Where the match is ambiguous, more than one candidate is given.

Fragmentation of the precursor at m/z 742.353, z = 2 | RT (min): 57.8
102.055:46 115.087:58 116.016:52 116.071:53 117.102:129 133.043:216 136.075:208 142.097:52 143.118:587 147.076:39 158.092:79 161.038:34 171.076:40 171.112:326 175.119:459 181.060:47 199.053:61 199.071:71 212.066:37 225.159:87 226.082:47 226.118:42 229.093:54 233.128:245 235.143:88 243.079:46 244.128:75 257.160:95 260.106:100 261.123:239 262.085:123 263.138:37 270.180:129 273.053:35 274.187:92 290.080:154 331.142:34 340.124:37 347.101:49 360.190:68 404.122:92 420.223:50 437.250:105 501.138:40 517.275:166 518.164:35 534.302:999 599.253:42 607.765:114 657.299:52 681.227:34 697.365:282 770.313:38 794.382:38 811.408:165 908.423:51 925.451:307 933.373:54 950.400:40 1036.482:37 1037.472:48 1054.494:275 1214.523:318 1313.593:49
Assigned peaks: 102.06 is imm(E) | 133.04 is imm(C(cam)) | 136.08 is imm(Y) | 143.12 is a2 | 158.09 is y1-NH3 | 171.11 is b2 | 175.12 is y1 | 229.09 is int. NN | 233.13 is int. YP-CO | 235.14 is int. YV-CO | 257.16 is y2-NH3 | 260.11 is int. VC[Carbamidomethyl] | 261.12 is int. YP | 262.09 is int. C[Carbamidomethyl]E-CO | 263.14 is int. YV | 270.18 is b3 | 274.19 is y2 | 290.08 is int. C[Carbamidomethyl]E | 360.19 is int. PYV | 404.12 is int. C[Carbamidomethyl]EN | 420.22 is y3-NH3 | 437.25 is y3 | 517.28 is y4-NH3 | 518.16 is int. C[Carbamidomethyl]ENN | 534.30 is y4 | 599.25 is y9-NH3 2+ | 607.77 is y9 2+ | 657.30 is y10 2+ | 697.37 is y5 | 770.31 is b7-NH3 | 794.38 is y6-NH3 | 811.41 is y6 | 908.42 is y7-NH3 | 925.45 is y7 | 933.37 is b8-NH3 | 950.40 is b8 | 1036.48 is y8-H2O | 1037.47 is y8-NH3 | 1054.49 is y8 | 1214.52 is y9 | 1313.59 is y10
Proposed sequence: GLVC[Carbamidomethyl]ENNYPYVR
Conf.: high
Other possibilities: -
Modified residues: carbamidomethylation on C4; Theoretical neutral mass: 1482.6925 Da; Bond coverage: 10 of 11; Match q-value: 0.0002; Order not shown by the fragments: G1-L2

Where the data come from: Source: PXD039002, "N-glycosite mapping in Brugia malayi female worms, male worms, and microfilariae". The sample was taken from Brugia malayi. Recorded for this sample: material: microfilariae; time: microfilariae; treatment: PNGase F deglycosylation in 18O water; extract: total tryptic peptides (no enrichment). The protease here was trypsin. Spectra from Q Exactive, fragmentation method HCD.